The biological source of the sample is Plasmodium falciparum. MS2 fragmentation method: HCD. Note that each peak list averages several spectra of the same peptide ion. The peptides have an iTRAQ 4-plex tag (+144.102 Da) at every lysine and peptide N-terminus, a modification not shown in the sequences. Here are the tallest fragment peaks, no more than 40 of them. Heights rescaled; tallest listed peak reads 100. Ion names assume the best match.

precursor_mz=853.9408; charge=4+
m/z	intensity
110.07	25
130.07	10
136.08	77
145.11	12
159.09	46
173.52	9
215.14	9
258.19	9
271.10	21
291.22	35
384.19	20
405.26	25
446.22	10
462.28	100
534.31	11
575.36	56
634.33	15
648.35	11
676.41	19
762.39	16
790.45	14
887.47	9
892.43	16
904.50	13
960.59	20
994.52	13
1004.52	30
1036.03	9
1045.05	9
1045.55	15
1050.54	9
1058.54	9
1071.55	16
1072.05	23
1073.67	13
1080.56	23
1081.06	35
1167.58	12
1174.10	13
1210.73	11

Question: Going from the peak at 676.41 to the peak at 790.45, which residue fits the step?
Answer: gap=114.04; residue=asparagine (N); residue mass=114.04

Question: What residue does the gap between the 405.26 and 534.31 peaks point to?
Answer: The spacing comes out at 129.05. That corresponds to glutamate (E), residue mass 129.04.

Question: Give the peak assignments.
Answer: {"291.22": "y1", "462.28": "y3", "575.36": "y4", "676.41": "y5", "790.45": "y6", "904.50": "y7", "258.19": "b1", "405.26": "b2", "534.31": "b3", "648.35": "b4", "762.39": "b5", "1004.52": "b7", "1167.58": "b8", "994.52": "b15(2+)", "1045.05": "b16(2+)", "1080.56": "b17(2+)", "887.47": "y7-NH3", "1050.54": "y8-NH3", "1058.54": "y17-NH3(2+)", "1036.03": "b16-H2O(2+)", "1071.55": "b17-H2O(2+)", "1072.05": "b17-NH3(2+)", "215.14": "int. IT", "110.07": "Imm-H", "136.08": "Imm-Y", "159.09": "Imm-W", "145.11": "tag ion", "1045.55": "b16(2+)+i", "1081.06": "b17(2+)+i"}

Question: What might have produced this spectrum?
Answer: LFENNELYITELLHNTAWYNNTLGNK (confidence 99%)

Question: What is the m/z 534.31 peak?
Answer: m/z 534.31 is labelled b3, which refers to the first 3 residues (LFE), charge 1+.

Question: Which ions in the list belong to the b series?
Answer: b1, b2, b3, b4, b5, b7, b8, b15, b16 and b17.